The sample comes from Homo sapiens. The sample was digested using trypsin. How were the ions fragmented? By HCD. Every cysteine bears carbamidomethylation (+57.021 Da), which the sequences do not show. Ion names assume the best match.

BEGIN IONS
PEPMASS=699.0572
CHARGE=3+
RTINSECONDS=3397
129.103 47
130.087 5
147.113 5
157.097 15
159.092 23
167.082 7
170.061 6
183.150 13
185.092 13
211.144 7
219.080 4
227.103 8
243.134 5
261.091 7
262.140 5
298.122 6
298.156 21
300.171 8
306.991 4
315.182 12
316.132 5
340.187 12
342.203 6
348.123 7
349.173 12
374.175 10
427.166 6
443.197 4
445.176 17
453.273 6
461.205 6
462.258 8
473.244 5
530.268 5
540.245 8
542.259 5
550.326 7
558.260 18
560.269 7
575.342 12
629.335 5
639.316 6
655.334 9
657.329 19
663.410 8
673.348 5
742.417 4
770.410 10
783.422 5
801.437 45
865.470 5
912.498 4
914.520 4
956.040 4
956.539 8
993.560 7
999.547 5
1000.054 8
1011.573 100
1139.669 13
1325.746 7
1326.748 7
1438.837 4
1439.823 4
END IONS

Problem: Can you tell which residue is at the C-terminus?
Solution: Lysine (K).

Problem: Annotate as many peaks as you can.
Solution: y1+ +K (147.113) | y2+ +D (262.140) | y3+ +S (349.173) | y4+ +L (462.258) | y5+ +L (575.342) | y7+ +PE (801.437) | y8+ +L (914.520) | y9+ +P (1011.573) | y10+ +K (1139.669) | y11+ +W (1325.746) | y12+ +L (1438.837) | y16++ (956.040) | y17++ +S (999.547) | b2+ +PS (185.092) | b3+ +M (316.132) | b4+ +E (445.176) | b5+ +L (558.260) | b6+ +V (657.329) | b7+ +L (770.410) | y1-H2O+ (129.103) | y1-NH3+ (130.087) | y7-H2O+ (783.422) | y9-H2O+ (993.560) | b2-H2O+ (167.082) | b3-H2O+ (298.122) | b4-H2O+ (427.166) | b5-H2O+ (540.245) | b6-H2O+ (639.316) | a2+ (157.097) | a5+ (530.268) | a6+ (629.335) | a7+ (742.417) | int PL-CO (183.150) | int PL (211.144) | int SM (219.080) | int PE (227.103) | int EL (243.134) | int ME (261.091) | int LW (300.171) | int WK (315.182) | int LPE (340.187) | int ELV (342.203) | int SME (348.123) | int MEL (374.175) | int LPEL (453.273) | int SMEL (461.205) | int MELV (473.244) | int PLPEL (550.326) | int PELLSD (655.334) | int PLPELL (663.410) | immonium W (159.092) | y16++ M+1 (956.539) | y17++ M+1 (1000.054) | y11+ M+1 (1326.748)

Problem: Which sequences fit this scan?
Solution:
* PSMELVLWKPLPELLSDK [0.99]

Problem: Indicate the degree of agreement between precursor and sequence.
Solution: Theoretical m/z 699.0551; mass error +3.0 ppm.

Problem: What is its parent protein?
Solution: Coiled-coil domain-containing protein 117 (CCDC117, Q8IWD4), residues 204 to 221.